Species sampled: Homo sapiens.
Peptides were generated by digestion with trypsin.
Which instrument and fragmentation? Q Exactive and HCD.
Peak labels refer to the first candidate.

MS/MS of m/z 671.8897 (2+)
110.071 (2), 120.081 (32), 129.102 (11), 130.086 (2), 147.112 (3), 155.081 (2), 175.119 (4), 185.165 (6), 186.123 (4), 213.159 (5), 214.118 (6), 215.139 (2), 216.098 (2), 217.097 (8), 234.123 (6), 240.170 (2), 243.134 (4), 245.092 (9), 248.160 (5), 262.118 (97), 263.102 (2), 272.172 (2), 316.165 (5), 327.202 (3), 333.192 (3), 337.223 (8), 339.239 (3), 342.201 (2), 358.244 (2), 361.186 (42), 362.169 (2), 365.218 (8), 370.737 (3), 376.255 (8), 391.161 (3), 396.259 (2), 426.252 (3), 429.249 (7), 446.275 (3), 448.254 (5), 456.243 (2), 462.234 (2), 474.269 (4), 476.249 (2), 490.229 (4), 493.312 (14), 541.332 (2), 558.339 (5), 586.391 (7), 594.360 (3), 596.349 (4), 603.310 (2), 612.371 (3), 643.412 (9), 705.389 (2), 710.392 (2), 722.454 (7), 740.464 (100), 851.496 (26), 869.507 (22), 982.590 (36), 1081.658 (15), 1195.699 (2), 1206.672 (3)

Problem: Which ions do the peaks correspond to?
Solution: 740.46 is y7, 262.12 is b2, 361.19 is b3, 982.59 is y9, 120.08 is imm. F, 851.50 is y8-18, 869.51 is y8, 1081.66 is y10, 493.31 is PGPIK internal, 129.10 is y1-18, 245.09 is b2-17, 643.41 is y6, 365.22 is PGPI internal, 376.26 is y3, 722.45 is y7-18, 586.39 is y5, 234.12 is a2, 185.17 is VI-28 internal, 214.12 is NV internal, 213.16 is VI internal, 248.16 is y2, 186.12 is NV-28 internal, 474.27 is b4, 243.13 is IQ[+0.9840] internal, 333.19 is a3, 147.11 is y1, 327.20 is NVI internal, 370.74 is y7^2, 426.25 is y8-18^2, 339.24 is PIK internal, 594.36 is PGPIKT internal, 446.28 is a4, 603.31 is b5, 130.09 is y1-17, 342.20 is VIQ[+0.9840] internal, 541.33 is y10^2, 155.08 is PG internal, 1195.70 is y11, 456.24 is NVIQ[+0.9840] internal, 396.26 is GPIK internal, 358.24 is y3-18, 215.14 is IQ[+0.9840]-28 internal

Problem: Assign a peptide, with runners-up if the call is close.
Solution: FNVIQ[+0.9840]PGPIKTK, very high, 99%

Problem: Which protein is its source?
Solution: 2,4-dienoyl-CoA reductase [(3E)-enoyl-CoA-producing], mitochondrial (DECR1, Q16698), residues 235 to 246.

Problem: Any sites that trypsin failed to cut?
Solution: Yes; the enzyme missed 1, after K10.

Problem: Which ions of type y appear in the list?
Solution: y1, y2, y3, y5, y6, y7, y8, y9, y10 and y11.